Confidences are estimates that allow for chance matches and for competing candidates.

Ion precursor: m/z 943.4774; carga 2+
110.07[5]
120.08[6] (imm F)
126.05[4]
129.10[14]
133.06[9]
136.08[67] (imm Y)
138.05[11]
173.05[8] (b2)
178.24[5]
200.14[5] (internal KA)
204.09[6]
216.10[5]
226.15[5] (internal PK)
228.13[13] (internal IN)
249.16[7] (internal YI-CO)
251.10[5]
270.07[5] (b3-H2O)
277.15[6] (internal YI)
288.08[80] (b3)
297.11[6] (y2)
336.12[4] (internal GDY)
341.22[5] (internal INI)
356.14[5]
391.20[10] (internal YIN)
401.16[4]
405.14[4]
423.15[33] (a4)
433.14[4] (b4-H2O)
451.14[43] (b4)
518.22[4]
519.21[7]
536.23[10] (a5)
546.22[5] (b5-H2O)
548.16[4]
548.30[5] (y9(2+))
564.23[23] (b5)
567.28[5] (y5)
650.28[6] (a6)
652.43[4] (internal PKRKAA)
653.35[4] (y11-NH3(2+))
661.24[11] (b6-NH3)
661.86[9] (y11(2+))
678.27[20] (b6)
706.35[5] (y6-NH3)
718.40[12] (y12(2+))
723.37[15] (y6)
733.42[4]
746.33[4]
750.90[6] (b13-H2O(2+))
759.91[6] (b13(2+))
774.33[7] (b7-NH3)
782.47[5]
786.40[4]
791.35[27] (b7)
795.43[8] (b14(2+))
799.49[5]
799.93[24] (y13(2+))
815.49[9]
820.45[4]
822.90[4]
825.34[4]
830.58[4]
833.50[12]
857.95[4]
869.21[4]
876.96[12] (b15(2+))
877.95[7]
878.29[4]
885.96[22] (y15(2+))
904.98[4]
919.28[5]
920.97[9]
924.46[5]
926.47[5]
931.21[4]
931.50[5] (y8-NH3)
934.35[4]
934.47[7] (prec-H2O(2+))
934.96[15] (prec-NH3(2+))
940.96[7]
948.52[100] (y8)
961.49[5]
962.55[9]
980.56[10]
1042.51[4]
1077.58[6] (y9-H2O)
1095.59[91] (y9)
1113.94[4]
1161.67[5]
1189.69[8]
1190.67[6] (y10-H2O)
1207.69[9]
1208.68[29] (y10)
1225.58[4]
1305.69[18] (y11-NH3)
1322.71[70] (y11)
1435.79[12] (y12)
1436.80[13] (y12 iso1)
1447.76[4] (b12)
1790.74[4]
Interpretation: DGDYINIFPKRKAAYD (confidence 0.99)
Mods: none
Calculated mass: 1884.9370 Da
Error: +1.7 ppm
Cleavages seen: 14 of 15
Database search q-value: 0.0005
Protein: Adhesion G protein-coupled receptor L4 (ADGRL4, Q9HBW9)
Precursor neutral mass: 1884.940 Da
Residues whose order the peaks leave open: P9-K10

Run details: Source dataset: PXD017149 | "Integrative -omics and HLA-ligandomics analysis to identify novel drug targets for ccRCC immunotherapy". The sample originates from Homo sapiens. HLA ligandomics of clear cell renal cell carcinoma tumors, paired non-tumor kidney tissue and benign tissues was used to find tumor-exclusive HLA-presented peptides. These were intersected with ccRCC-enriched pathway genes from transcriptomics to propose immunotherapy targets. The sample: material: tumor tissue; clinical group: clear cell renal cell carcinoma; extract: HLA class II peptides (Tü39 and L243 immunoprecipitation). No protease digestion was performed before the peptides were measured. Fragmentation: HCD; instrument: LTQ Orbitrap.